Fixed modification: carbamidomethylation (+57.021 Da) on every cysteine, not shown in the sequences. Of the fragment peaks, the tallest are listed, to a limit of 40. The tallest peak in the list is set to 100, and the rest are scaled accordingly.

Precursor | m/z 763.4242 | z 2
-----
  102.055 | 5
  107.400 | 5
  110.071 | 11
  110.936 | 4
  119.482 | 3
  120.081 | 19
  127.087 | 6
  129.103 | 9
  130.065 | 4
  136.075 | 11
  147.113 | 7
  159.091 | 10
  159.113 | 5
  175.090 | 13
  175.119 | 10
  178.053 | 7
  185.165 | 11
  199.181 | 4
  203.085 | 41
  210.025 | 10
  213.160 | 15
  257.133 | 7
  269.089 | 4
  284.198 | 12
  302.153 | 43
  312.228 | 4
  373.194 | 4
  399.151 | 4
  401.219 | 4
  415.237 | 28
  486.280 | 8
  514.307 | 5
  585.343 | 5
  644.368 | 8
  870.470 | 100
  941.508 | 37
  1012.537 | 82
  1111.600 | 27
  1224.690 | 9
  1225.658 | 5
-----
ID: AMVLVAAPEGIEAVR [firm]
Modified residues: none
Formula: C67H116N18O20S
Monoisotopic mass: 1524.8334 Da
Error: +0.3 ppm
Share of listed intensity explained: 75%
Cleavages seen: 8 of 14
Fragment ions:
102.055: imm E
175.090: a_2
175.119: y_1
185.165: internal VL-CO
203.085: b_2
213.160: internal VL
284.198: internal LVA
302.153: b_3
312.228: internal VLV
415.237: b_4
514.307: b_5
585.343: b_6
644.368: y_6
870.470: y_8
941.508: y_9
1012.537: y_10
1111.600: y_11
1224.690: y_12

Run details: Enzyme: trypsin. Run on Orbitrap Fusion. Fragments with a clear isotope pattern were recalculated as singly charged ions.